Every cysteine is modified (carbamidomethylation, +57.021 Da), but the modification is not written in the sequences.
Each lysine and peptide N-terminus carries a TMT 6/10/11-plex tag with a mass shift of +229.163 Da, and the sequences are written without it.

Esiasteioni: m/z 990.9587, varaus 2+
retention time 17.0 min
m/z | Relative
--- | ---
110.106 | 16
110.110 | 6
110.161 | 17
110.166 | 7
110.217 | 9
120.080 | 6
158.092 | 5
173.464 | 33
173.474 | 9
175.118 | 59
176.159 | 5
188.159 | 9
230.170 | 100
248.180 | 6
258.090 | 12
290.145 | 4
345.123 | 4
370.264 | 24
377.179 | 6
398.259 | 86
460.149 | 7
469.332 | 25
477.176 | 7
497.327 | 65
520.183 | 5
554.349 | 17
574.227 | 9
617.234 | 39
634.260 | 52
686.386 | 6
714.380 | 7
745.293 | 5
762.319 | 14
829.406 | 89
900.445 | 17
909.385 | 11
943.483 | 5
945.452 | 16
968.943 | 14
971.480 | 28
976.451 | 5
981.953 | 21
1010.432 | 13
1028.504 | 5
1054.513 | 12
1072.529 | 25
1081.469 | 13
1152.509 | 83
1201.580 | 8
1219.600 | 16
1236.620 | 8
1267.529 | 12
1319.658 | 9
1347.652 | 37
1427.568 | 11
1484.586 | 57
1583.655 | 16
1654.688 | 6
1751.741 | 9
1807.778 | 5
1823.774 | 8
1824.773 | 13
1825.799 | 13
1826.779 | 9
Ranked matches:
1. PAVGCDAATFQPCSDR (99%)
Mods: only the fixed ones
Elemental formula: C79[13C]4H130N23[15N]O28S2
Calculated monoisotopic mass: 1979.9032 Da
Error: -0.2 ppm
Precursor neutral mass: 1979.903 Da
Assignments: immonium F = 120.080, y1-17 = 158.092, y1 = 175.118, whole tag = 230.170, int(PC) = 258.090, y2 = 290.145, int(PCS) = 345.123, a2 = 370.264, y3 = 377.179, b2 = 398.259, int(PCSD) = 460.149, a3 = 469.332, b3 = 497.327, y4-17 = 520.183, b4 = 554.349, y5-17 = 617.234, y5 = 634.260, a5 = 686.386, b5 = 714.380, y6-17 = 745.293, y6 = 762.319, b6 = 829.406, b7 = 900.445, y7 = 909.385, a8 = 943.483, b8 = 971.480, p-18^2+ = 981.953, y8 = 1010.432, b9-18 = 1054.513, b9 = 1072.529, y9 = 1081.469, y10 = 1152.509, b10-18 = 1201.580, b10 = 1219.600, y11 = 1267.529, a11 = 1319.658, b11 = 1347.652, y12 = 1427.568, y13 = 1484.586, y14 = 1583.655, y15 = 1654.688

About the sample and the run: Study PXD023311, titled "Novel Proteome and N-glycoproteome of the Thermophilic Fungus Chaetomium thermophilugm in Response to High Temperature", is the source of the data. Material from Thermochaetoides thermophila was analysed. Sample conditions: strain: CGMCC 3.17990; material: mycelium; medium: CCM medium; time: 3 days growth; temperature: 30, 50 and 55 °C mixed in one TMT set; fraction: 13. Enzymatic digestion was performed using trypsin. Fragment spectra were generated by HCD and measured on Q Exactive Plus.